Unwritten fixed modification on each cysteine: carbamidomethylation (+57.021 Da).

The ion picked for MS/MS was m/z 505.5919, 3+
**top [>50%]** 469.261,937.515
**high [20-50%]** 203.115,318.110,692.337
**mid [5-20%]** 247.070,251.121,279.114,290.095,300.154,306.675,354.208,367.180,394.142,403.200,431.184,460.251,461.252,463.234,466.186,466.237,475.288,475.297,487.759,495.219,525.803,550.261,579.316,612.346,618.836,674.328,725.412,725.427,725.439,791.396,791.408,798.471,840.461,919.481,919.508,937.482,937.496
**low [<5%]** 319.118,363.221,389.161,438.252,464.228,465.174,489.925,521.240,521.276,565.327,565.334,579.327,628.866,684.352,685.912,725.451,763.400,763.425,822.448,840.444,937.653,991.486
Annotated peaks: 475.288: y(4); 612.346: y(5) +H; 306.675: y(5)²⁺; 725.427: y(6) +L; 363.221: y(6)²⁺; 840.461: y(7) +D; 937.515: y(8) +P; 469.261: y(8)²⁺; 525.803: y(9)²⁺ +I; 618.836: y(11)²⁺ +DA; 684.352: y(12)²⁺ +M; 279.114: b(2) +FM; 394.142: b(3) +D; 465.174: b(4) +A; 354.208: y(6)-H2O²⁺; 822.448: y(7)-H2O; 919.508: y(8)-H2O; 460.251: y(8)-H2O²⁺; 251.121: a(2); 300.154: internal DAI; 318.110: internal MDA; 463.234: internal PDLH; 692.337: internal PDLHTQ
Peptide matches:
1. FMDAIPDLHTQVK	very high
Modifications: none | Molecular formula: C68H107N17O20S | Monoisotopic mass: 1513.7599 Da | Precursor error: -4.0 ppm | Bond coverage: 9 of 12 | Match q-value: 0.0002 | Organism: Candidatus Lokiarchaeum | Residues whose order the peaks leave open: T10-K13

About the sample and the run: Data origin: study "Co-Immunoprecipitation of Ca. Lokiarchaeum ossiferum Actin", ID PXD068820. Organism: Candidatus Lokiarchaeum ossiferum. Experimental condition: material: formaldehyde-crosslinked cell lysate; treatment: IgG beads (control); extract: immunoprecipitation, on-bead digest. Enzyme: trypsin. Measured on timsTOF HT.